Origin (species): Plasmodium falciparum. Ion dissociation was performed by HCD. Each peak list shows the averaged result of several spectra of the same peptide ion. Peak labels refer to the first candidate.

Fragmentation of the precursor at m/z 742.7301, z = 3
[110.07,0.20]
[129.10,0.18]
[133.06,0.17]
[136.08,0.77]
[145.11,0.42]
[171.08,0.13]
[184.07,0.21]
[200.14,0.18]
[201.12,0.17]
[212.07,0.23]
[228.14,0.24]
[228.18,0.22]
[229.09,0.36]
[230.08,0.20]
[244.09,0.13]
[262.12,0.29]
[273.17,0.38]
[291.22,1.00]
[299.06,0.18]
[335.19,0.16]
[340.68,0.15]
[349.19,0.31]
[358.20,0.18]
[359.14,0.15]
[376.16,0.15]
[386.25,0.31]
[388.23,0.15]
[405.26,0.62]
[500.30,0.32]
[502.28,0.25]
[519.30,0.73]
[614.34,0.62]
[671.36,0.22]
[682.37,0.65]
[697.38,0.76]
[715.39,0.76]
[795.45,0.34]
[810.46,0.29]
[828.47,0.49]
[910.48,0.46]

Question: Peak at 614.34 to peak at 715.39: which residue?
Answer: The gap is 101.05, which matches threonine (T), residue mass 101.05.

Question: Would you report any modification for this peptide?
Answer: Yes. What should be reported: an iTRAQ 4-plex tag on the N-terminus and an iTRAQ 4-plex tag on K16.

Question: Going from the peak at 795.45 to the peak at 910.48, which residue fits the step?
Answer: Spacing 115.03 -> aspartate (D), residue mass 115.03.

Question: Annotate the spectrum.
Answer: 291.22 -> y1, 136.08 -> Imm-Y, 715.39 -> b5, 697.38 -> b5-H2O, 519.30 -> y3, 682.37 -> y4, 614.34 -> b4, 405.26 -> y2, 828.47 -> b6, 910.48 -> y6, 145.11 -> cleaved tag, 273.17 -> b1, 229.09 -> internal-NN, 795.45 -> y5, 500.30 -> b3, 386.25 -> b2, 262.12 -> internal-FN, 810.46 -> b6-H2O, 502.28 -> y3-NH3, 228.14 -> internal-IN, 200.14 -> internal-IN-CO, 376.16 -> internal-FNN, 388.23 -> y2-NH3

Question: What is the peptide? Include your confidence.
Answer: (itraq4)-QINNTIFNNLDLYNNK(itraq4) 99%